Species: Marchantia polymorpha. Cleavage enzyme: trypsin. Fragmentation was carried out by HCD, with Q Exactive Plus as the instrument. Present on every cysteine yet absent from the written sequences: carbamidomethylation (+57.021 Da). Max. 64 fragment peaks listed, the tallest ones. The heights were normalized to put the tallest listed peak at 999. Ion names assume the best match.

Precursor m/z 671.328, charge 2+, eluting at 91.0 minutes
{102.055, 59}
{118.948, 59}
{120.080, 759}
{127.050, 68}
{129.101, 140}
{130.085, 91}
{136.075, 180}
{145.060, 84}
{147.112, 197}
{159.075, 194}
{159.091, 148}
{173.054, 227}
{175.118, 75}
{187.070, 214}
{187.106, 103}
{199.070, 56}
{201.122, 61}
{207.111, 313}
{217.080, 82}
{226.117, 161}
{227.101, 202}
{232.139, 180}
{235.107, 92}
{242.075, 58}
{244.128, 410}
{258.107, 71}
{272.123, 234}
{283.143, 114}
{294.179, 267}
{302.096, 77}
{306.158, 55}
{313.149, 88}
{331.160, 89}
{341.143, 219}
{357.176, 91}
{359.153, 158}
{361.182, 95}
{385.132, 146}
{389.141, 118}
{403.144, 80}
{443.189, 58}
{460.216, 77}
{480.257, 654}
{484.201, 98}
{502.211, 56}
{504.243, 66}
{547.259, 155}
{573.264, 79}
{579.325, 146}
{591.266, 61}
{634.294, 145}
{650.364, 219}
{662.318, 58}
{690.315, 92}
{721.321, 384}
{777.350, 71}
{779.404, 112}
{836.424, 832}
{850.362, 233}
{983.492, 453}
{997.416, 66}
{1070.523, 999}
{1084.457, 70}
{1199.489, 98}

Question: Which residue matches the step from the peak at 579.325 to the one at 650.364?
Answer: The gap is 71.039, which matches alanine (A), residue mass 71.037.

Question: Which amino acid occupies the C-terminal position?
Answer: That is lysine (K).

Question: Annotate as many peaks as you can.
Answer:
- imm. E, 102.055
- imm. F, 120.080
- y1-H2O, 129.101
- y1-NH3, 130.085
- a2, 145.060
- y1, 147.112
- int(GE-CO), 159.075
- imm. W, 159.091
- b2, 173.054
- int(GE), 187.070
- int(VS), 187.106
- int(SF-CO), 207.111
- int(SF), 235.107
- a3, 244.128
- int(GEA), 258.107
- b3, 272.123
- y2, 294.179
- a4, 331.160
- b4-H2O, 341.143
- int(GEAV), 357.176
- b4, 359.153
- y3, 480.257
- y4, 579.325
- y5, 650.364
- precursor-H2O(2+), 662.318
- y6, 779.404
- y7, 836.424
- y8, 983.492
- y9, 1070.523

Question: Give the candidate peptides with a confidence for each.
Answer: N[Deamidated]GVSFGEAVWFK
Posterior probability: 0.98
Not ruled out: none

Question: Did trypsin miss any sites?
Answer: None were missed.